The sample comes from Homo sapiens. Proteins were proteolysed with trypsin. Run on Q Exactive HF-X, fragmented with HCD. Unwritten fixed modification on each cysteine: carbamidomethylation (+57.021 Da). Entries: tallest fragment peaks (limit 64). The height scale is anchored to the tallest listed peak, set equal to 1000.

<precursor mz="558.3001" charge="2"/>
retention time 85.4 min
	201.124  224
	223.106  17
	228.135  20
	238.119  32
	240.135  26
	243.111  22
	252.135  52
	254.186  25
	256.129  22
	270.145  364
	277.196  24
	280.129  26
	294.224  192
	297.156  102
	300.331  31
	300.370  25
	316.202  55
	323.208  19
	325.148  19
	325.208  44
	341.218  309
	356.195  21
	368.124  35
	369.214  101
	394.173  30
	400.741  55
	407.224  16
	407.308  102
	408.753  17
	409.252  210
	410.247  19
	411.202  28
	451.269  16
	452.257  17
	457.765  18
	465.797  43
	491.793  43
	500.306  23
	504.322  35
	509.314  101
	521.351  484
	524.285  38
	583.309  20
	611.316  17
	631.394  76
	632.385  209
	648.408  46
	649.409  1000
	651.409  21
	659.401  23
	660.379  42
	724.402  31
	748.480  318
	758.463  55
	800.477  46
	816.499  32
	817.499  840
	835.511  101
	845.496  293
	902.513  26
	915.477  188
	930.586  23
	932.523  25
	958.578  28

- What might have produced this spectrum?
  * SLS[+79.9663]VQNLIR[+6.0201] 0.99

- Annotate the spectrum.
  201.12 [b(2)] | 228.14 [int VQ] | 243.11 [int QN] | 270.15 [b(3)-H3PO4] | 277.20 [y(2)-NH3] | 294.22 [y(2)] | 325.21 [y(5)++] | 341.22 [int NLI] | 356.20 [int QNL] | 368.12 [b(3)] | 369.21 [b(4)-H3PO4] | 407.31 [y(3)] | 409.25 [y(7)-H3PO4++] | 465.80 [y(8)-H3PO4++] | 504.32 [y(4)-NH3] | 509.31 [p-H3PO4++] | 521.35 [y(4)] | 611.32 [b(6)-H3PO4] | 632.39 [y(5)-NH3] | 649.41 [y(5)] | 724.40 [b(7)-H3PO4] | 748.48 [y(6)] | 817.50 [y(7)-H3PO4] | 915.48 [y(7)] | 930.59 [y(8)-H3PO4]

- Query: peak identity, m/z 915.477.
  The peak at m/z 915.477 belongs to y(7), i.e. the last 7 residues (SVQNLIR), charge 1+.

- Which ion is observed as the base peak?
  The identity of the m/z 649.409 peak is y(5): the last 5 residues (QNLIR), charge 1+.

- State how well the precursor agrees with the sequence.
  +1.2 ppm, based on a calculated m/z of 558.2994.

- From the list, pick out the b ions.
  b2 and b3.